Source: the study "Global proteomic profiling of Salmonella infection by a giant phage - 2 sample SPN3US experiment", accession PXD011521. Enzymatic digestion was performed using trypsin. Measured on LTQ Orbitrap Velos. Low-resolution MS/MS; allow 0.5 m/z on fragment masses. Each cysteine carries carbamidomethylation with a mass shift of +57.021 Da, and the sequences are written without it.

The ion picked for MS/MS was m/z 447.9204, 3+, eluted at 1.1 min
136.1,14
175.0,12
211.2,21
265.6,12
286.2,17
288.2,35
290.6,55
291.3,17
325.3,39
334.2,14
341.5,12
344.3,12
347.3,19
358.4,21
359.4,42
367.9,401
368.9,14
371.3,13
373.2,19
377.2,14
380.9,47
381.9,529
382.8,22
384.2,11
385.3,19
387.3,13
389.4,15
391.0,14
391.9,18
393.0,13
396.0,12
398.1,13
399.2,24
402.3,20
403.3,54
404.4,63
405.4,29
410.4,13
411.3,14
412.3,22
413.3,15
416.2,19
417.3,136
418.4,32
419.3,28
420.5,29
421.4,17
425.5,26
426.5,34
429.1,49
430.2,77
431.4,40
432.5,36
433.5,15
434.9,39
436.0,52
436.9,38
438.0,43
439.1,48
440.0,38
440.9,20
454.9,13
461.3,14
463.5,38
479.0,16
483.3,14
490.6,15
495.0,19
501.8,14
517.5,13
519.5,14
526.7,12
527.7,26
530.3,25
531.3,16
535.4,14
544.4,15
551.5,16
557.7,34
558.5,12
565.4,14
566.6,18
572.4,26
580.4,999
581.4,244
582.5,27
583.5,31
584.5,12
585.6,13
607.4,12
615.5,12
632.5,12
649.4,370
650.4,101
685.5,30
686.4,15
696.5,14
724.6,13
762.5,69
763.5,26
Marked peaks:
288.2 y2 +LR
417.3 y3 +E
580.4 y4 +Y
211.2 b2 +LP
649.4 b6
762.5 b7 +I
381.9 b7^2
403.3 b4-H2O
418.4 y3+i
581.4 y4+i
650.4 b6+i
763.5 b7+i
Match: LPPLNNIYELR
ID confidence: high
Modified residues: none
Elemental formula: C62H100N16O17
Calculated monoisotopic mass: 1340.7452 Da
Bond coverage: 5 of 10
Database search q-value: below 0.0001
Neutral mass: 1340.739 Da
Order taken from the database: L1-P2, P3-N6, L10-R11